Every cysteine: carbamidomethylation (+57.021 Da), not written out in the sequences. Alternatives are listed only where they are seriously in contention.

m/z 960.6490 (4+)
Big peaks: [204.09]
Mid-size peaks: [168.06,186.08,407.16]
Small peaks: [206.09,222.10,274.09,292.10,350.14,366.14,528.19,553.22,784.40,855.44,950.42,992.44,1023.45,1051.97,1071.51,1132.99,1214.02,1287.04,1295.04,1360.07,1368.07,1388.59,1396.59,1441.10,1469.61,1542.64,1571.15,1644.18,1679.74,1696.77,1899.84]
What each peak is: nothing assigned
Potential peptides: unassigned

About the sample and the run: Enzymatic digestion was performed using trypsin. For these spectra the fragmentation method was HCD.